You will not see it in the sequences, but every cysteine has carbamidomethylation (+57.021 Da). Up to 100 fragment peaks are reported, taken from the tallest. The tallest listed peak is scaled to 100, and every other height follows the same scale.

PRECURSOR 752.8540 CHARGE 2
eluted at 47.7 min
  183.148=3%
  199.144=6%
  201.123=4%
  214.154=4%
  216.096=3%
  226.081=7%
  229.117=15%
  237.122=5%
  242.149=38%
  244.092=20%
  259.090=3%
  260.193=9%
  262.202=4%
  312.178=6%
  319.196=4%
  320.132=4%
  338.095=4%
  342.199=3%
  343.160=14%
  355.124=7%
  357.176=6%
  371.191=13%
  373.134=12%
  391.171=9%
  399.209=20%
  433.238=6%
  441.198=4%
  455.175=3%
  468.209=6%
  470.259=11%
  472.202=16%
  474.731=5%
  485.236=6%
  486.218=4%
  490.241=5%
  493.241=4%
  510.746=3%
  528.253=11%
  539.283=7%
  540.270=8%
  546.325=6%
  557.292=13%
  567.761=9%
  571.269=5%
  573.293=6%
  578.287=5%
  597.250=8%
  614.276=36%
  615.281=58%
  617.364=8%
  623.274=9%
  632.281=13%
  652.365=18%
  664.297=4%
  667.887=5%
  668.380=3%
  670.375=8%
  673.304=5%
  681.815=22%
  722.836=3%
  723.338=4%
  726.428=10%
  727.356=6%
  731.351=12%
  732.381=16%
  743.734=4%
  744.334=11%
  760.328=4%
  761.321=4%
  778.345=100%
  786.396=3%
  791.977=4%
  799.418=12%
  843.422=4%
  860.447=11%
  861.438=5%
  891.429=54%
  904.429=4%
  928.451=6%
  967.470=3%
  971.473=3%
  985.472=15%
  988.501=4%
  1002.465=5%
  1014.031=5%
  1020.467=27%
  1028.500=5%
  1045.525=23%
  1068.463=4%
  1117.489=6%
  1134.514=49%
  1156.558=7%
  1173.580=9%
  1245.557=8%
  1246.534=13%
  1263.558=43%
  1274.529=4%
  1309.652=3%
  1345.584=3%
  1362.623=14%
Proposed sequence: (carb)-VVENEIYSESHR
P(correct): 99%
Close rivals: none in contention
Mods: carbamylation on the N-terminus; Calculated monoisotopic mass: 1503.6954 Da; Precursor error: -1.3 ppm; Share of listed intensity explained: 65%; Backbone bonds with an ion: 10 of 11; Source protein: RCC1-like G exchanging factor-like protein (RCC1L, Q96I51); Residues whose order the peaks leave open: H11-R12
Identified fragments: 778.345 is y6 | 615.281 is y5 | 891.429 is y7 | 1134.514 is y9 | 1263.558 is y10 | 242.149 is b2 | 614.276 is b5 | 1020.467 is y8 | 681.815 is y11²⁺ | 399.209 is y3 | 244.092 is internal EN | 472.202 is internal VENE | 229.117 is internal VE | 1362.623 is y11 | 343.160 is internal VEN | 632.281 is y10²⁺ | 371.191 is b3 | 1246.534 is y10-NH3 | 373.134 is internal ENE | 744.334 is prec-NH3²⁺ | 528.253 is y4 | 567.761 is y9²⁺ | 623.274 is y10-H2O²⁺ | 597.250 is b5-NH3 | 355.124 is internal ENE-H2O | 226.081 is internal EN-H2O | 312.178 is y2 | 1117.489 is y9-NH3 | 727.356 is b6 | 485.236 is b4 | 357.176 is internal NEI | 468.209 is b4-NH3 | 1002.465 is y8-H2O | 673.304 is y11-NH3²⁺ | 486.218 is internal ENEI | 201.123 is internal VE-CO | 761.321 is y6-NH3 | 214.154 is a2 | 760.328 is y6-H2O | 216.096 is internal EN-CO

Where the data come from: The sample is from Homo sapiens. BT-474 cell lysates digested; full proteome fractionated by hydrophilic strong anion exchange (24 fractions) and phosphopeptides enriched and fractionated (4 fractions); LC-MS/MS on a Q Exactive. The sample: strain: BT-474; material: cultured breast cancer cells; extract: full proteome, hydrophilic strong anion exchange fractionation; fraction: 17. Proteolysis was carried out with trypsin. Fragmentation was done with HCD.